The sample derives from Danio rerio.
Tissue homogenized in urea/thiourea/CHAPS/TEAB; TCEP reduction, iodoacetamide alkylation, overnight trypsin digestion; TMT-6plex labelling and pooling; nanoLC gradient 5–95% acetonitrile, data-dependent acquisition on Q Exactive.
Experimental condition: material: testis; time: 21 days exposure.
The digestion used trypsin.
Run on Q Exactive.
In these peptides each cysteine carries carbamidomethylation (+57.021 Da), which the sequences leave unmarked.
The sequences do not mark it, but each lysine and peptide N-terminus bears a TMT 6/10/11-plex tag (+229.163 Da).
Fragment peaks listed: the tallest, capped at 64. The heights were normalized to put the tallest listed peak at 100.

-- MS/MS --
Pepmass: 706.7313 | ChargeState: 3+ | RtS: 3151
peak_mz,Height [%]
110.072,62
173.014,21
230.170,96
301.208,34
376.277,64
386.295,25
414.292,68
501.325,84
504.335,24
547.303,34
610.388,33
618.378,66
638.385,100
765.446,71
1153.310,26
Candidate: AISHLNNNFLFNQK
Chance of being right: 99%
Mods: only the fixed ones; Monoisotopic mass: 2117.1788 Da; Intensity explained: 94%; Protein's organism: Danio rerio; Precursor neutral mass: 2117.172 Da; Residues the ladder does not order: L5-N8, F9-L10
Fragment annotation:
638.39: b_4
230.17: cleaved tag
501.33: b_3
765.45: y_4
414.29: b_2
618.38: y_3
376.28: y_1
110.07: immonium H
301.21: b_1
547.30: b_8^2
610.39: a_4
386.30: a_2
504.34: y_2